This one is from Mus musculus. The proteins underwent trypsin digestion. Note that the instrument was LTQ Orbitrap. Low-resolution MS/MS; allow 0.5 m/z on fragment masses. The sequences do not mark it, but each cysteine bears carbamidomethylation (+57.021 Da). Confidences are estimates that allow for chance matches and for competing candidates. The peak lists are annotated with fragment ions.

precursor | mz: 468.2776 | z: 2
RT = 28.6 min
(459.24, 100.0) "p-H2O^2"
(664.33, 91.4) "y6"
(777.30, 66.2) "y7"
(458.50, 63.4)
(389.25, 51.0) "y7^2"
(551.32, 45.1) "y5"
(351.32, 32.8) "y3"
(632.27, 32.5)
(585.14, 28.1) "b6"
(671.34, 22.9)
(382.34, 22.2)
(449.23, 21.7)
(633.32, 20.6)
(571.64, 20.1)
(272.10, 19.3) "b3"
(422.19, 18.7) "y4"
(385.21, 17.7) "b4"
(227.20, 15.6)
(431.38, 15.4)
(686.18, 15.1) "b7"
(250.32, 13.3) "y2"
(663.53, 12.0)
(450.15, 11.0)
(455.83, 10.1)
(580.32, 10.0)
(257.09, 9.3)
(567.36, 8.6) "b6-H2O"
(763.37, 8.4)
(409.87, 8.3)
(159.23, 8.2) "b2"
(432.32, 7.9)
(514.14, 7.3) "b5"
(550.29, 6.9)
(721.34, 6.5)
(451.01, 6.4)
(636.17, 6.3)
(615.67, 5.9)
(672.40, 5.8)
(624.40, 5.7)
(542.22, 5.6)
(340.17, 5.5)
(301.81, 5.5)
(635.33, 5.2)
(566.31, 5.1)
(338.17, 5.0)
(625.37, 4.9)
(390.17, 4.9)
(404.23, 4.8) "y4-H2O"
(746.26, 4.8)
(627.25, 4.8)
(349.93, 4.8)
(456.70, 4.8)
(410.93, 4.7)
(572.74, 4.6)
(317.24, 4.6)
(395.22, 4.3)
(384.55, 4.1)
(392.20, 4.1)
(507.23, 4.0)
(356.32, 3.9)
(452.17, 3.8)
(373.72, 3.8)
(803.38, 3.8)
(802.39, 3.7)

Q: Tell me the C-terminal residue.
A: It is lysine (K).

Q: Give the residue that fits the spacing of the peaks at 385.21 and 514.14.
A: The step is 128.93; glutamate (E) has residue mass 129.04 and matches it.

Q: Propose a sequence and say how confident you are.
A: SAILEATPK(+6)
Confidence in the match: 99%
Other possibilities: n/a